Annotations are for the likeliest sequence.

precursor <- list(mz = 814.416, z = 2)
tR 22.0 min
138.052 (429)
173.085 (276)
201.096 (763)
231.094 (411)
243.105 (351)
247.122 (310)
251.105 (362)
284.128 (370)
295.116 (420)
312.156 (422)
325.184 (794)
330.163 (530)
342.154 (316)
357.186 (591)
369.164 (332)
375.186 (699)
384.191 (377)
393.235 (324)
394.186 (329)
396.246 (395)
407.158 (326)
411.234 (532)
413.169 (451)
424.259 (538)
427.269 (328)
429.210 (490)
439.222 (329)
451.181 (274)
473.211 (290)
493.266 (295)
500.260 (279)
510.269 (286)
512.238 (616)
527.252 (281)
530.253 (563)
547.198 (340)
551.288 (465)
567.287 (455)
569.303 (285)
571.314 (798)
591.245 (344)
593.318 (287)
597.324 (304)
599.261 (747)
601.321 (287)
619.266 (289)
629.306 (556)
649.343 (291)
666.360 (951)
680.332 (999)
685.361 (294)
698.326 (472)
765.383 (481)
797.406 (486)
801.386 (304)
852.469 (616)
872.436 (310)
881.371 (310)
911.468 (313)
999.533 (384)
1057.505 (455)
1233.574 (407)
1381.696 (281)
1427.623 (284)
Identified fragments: {"y_3 +QVE": 375.186, "y_5 +PV": 571.314, "y_6 +N": 685.361, "b_5": 530.253, "b_6 +V": 629.306, "b_9 +SVG": 872.436, "b_11 +AN": 1057.505, "b_14 +PVQ": 1381.696, "b_5-H2O": 512.238, "b_7-H2O": 698.326, "b_8-H2O": 797.406, "a_6": 601.321, "int(PVQV)": 424.259}
Proposed peptide: AEVTEVSVGANPVQVE
Conf.: 90%
Monoisotopic mass: 1626.8101 Da; Explained intensity: 23%; Backbone bonds with an ion: 7 of 15; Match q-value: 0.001; From protein: SPARC (SPARC, P09486); Location: 36-51

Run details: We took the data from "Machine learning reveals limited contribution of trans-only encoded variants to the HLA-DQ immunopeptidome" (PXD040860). Sample origin: Homo sapiens. Experimental condition: run type: fraction series; strain: IHW09052; material: HLA-homozygous B lymphoblastoid cells; medium: RPMI with 15% fetal bovine serum and sodium pyruvate; extract: HLA-DQ-bound peptides (SPVL3 antibody affinity eluate); fraction: RP-HPLC fraction 20. Enzyme: none (no digestion step). Measured on TripleTOF 5600.